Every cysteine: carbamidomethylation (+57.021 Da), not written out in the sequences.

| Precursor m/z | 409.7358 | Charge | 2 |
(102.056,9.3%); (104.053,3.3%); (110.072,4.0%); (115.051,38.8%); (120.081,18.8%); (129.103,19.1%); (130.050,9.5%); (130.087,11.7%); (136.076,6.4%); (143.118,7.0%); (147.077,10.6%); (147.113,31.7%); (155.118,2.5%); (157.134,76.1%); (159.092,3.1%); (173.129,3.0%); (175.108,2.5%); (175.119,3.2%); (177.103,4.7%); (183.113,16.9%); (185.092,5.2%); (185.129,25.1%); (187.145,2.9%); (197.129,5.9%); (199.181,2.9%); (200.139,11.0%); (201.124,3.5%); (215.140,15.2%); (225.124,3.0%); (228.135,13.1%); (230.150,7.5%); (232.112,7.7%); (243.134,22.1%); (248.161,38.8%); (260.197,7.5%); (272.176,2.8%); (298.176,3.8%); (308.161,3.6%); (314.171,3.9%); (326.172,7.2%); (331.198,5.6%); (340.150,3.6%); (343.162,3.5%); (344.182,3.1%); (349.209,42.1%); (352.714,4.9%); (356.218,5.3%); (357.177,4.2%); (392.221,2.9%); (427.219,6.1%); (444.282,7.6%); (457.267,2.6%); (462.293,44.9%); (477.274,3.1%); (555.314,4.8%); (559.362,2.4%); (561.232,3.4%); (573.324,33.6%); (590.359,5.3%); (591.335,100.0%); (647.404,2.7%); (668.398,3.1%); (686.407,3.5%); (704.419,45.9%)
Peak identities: 147.113 -> y(1), 248.161 -> y(2), 349.209 -> y(3), 462.293 -> y(4), 591.335 -> y(5), 704.419 -> y(6), 352.714 -> y(6)^2, 115.051 -> b(1), 228.135 -> b(2), 357.177 -> b(3), 129.103 -> y(1)-H2O, 130.087 -> y(1)-NH3, 230.150 -> y(2)-H2O, 331.198 -> y(3)-H2O, 444.282 -> y(4)-H2O, 573.324 -> y(5)-H2O, 686.407 -> y(6)-H2O, 200.139 -> a(2), 187.145 -> internal-LT-CO, 197.129 -> internal-LT-H2O, 215.140 -> internal-LT, 225.124 -> internal-LE-H2O, 243.134 -> internal-LE, 326.172 -> internal-ELT-H2O, 344.182 -> internal-ELT, 356.218 -> internal-LEL, 457.267 -> internal-LELT, 102.056 -> Imm-E
Ranked matches:
1. (carb)-ALELTTK (confidence 90%)
Mods: carbamylation on the N-terminus; Precursor error: +3.1 ppm; Share of listed intensity explained: 66%; Backbone bonds with an ion: 6 of 6; Order not fixed by the main ion series: none

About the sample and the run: Sample species: Actinia fragacea. SDT lysis with sonication (tissues homogenised), FASP with trypsin digestion, C18 desalting; nano-LC-MS/MS on PepMap C18 column, Q Exactive HF, positive mode, data-dependent top-15 acquisition. The sample was digested using trypsin. Mass spectrometer Q Exactive HF, fragmentation HCD.